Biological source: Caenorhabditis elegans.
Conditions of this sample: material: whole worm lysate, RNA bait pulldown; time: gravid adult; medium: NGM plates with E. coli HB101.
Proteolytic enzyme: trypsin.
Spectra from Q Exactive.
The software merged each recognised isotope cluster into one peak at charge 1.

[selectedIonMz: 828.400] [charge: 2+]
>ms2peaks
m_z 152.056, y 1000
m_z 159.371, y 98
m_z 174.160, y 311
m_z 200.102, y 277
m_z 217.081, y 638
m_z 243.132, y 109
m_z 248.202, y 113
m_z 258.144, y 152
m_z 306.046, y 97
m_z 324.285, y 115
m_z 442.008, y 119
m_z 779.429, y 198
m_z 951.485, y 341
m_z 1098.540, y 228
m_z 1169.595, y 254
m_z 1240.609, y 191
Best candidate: SEAQAAFGDGSLFVEK - highly likely
Modified residues: none
Molecular formula: C73H110N18O26
Calculated monoisotopic mass: 1654.7839 Da
Matched intensity: 54%
Bonds covered: 6 of 15
Source protein: Pyruvate carboxylase 1 (pyc-1, O17732)
Residues: 217-232
Taxon: Caenorhabditis elegans
Peptide ends: one end was not made by the enzyme
Residues whose order the peaks leave open: S1-E2, A3-Q4, G8-D9, G10-K16
Explained peaks: y7 = 779.429, y9 = 951.485, y10 = 1098.540, y11 = 1169.595, y12 = 1240.609, b2 = 217.081, y2-H2O = 258.144, internal AQ = 200.102